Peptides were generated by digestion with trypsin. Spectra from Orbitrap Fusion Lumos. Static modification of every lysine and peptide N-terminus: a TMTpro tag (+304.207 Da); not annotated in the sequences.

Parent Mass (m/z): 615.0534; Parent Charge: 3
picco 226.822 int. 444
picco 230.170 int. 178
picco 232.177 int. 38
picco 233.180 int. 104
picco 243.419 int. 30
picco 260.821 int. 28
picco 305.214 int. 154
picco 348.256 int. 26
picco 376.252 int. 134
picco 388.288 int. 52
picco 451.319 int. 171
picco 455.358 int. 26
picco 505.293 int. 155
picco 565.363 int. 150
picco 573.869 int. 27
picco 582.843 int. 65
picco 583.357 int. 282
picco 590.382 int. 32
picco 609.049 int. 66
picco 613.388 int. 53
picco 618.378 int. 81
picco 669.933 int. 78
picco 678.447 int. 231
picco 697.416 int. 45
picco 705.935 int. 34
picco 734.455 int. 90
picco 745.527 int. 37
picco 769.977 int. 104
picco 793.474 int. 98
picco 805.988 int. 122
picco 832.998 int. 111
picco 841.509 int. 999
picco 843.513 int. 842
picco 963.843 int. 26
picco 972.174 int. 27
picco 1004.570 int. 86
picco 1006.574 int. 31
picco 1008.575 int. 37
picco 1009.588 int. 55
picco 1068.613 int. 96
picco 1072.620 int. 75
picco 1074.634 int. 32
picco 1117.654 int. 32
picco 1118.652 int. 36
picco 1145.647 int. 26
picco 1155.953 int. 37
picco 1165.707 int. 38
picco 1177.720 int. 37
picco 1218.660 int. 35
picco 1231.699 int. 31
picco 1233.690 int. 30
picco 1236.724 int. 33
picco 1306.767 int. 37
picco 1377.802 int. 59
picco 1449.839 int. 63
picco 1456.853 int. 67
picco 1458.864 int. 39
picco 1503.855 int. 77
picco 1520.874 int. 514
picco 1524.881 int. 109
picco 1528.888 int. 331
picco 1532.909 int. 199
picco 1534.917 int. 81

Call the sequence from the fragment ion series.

The precursor's neutral mass is 1842.138 Da, given m/z 615.0534 and charge 3+.

The y ladder begins at 19.018 (water plus a proton) and is read from the C-terminus:
y1 451.319: +432.301 = K(+304.21)
y2 565.363: +114.044 = N
y3 678.447: +113.084 = L/I
y4 793.474: +115.027 = D
Spacing between the final y ion and MH+: 1049.67 = a gap (residues unknown)

b series, read from the N-terminus, beginning at a proton (1.007):
b1 376.252: +375.245 = A with the terminal +304.21
b2 505.293: +129.041 = E
b3 618.378: +113.085 = L/I
b5 1165.707: +547.329 = a gap that fits D + K(+304.21) (order open)
Last b ion to MH+ minus water: 659.43 = a gap (residues unknown)

b 618.378 plus y 793.474 differs from the neutral mass plus two protons by 432.30 = K(+304.21)

Match: AEIKDLNK, calculated mass 1842.140 Da. Note that the steps do not separate L from I.

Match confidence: 0.99
Assignments: 451.32 (y1 +K) | 565.36 (y2 +N) | 678.45 (y3 +L) | 793.47 (y4 +D) | 613.39 (y5++ +K) | 669.93 (y6++ +I) | 734.46 (y7++ +E) | 376.25 (b1 +A) | 505.29 (b2 +E) | 618.38 (b3 +I) | 1165.71 (b5 +KD) | 583.36 (b5++) | 348.26 (a1) | 590.38 (a3) | 609.05 (p-H2O+++) | 305.21 (intact tag)